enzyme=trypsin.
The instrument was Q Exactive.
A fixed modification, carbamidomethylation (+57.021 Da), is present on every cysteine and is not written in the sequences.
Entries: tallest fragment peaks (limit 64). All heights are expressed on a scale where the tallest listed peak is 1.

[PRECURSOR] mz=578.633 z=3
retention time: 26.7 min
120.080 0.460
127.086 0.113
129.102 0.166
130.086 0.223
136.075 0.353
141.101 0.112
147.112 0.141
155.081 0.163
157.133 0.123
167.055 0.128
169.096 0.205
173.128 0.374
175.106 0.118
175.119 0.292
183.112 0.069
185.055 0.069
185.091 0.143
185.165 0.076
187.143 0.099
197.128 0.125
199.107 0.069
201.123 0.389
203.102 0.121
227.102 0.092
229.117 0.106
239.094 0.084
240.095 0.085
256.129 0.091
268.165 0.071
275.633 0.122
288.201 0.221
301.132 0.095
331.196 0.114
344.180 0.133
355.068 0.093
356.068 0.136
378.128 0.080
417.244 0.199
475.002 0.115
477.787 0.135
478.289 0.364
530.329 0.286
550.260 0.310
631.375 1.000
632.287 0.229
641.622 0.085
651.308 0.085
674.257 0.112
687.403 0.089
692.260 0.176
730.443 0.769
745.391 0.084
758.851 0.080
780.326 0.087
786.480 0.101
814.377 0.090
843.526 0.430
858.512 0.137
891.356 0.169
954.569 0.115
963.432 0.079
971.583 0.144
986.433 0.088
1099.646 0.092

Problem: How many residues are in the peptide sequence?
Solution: Its length is 17 residues.

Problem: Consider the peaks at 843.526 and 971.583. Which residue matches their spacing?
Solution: Gap of 128.057 observed, consistent with residue mass 128.059 for glutamine (Q).

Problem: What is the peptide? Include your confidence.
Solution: TTAGGSCGAQLVTLELR
Chance of being right: 0.99

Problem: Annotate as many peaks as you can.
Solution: 173.128 = int VT-CO | 175.106 = a2 | 175.119 = y1 | 183.112 = int VT-H2O | 185.091 = b2-H2O | 201.123 = int VT | 203.102 = b2 | 256.129 = b3-H2O | 288.201 = y2 | 344.180 = int TLE | 417.244 = y3 | 477.787 = y8-NH3(2+) | 530.329 = y4 | 631.375 = y5 | 674.257 = b8-H2O | 692.260 = b8 | 730.443 = y6 | 843.526 = y7 | 891.356 = b10 | 954.569 = y8-NH3 | 971.583 = y8 | 986.433 = b11-H2O | 1099.646 = y10

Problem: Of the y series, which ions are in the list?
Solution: y1, y2, y3, y4, y5, y6, y7, y8 and y10.

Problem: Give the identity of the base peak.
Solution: It is y5 at m/z 631.375: the last 5 residues (TLELR), charge 1+.